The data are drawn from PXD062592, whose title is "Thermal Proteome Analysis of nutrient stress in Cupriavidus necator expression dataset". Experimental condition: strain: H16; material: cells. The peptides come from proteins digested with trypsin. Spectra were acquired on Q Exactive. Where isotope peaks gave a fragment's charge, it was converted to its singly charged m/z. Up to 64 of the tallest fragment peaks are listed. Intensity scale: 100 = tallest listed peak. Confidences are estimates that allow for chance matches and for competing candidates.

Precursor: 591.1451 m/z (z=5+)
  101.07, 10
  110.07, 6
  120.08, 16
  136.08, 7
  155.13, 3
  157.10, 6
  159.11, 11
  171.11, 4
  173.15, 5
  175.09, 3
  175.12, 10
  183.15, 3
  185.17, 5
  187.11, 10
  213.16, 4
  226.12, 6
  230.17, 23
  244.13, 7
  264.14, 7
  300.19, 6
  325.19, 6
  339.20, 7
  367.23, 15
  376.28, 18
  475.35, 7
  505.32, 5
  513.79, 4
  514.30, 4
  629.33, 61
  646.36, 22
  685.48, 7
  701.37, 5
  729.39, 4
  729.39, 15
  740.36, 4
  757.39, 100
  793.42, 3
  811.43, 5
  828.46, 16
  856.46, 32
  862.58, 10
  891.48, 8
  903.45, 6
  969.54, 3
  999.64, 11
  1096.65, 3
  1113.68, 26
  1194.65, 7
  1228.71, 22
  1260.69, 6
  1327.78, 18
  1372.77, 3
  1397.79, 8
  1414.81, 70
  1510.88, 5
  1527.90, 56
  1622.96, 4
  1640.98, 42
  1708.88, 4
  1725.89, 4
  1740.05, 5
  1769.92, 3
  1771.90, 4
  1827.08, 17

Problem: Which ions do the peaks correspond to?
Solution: 101.07 Q immonium, 110.07 H immonium, 120.08 F immonium, 157.10 int. GV, 159.11 int. VS-CO, 171.11 int. IG, 185.17 int. VI-CO, 187.11 int. VS, 213.16 int. VI, 226.12 int. GVS-H2O, 230.17 cleaved tag, 244.13 int. GVS, 300.19 int. SVL, 367.23 b1, 376.28 y1, 505.32 y2, 513.79 b7++, 514.30 b2, 629.33 b3, 729.39 a4, 740.36 b4-NH3, 757.39 b4, 828.46 a5, 856.46 b5, 862.58 y3, 969.54 b6, 999.64 y4, 1096.65 y5-NH3, 1113.68 y5, 1194.65 b9-H2O, 1228.71 y6, 1327.78 y7, 1397.79 y8-NH3, 1414.81 y8, 1510.88 y9-NH3, 1527.90 y9, 1622.96 y10-H2O, 1640.98 y10, 1740.05 y11, 1827.08 y12

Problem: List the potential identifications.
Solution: (+229.16)-HFDQVIGVSVLLSVDNHK(+229.16)EK(+229.16), firm

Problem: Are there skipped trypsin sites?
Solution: No cut occurred after K18, so the count is 1.

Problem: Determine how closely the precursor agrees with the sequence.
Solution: +1.4 ppm, based on a calculated m/z of 591.1443.

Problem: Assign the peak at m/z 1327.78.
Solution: The signal at m/z 1327.78 corresponds to y7, namely the last 7 residues (VDNHKEK), charge 1+.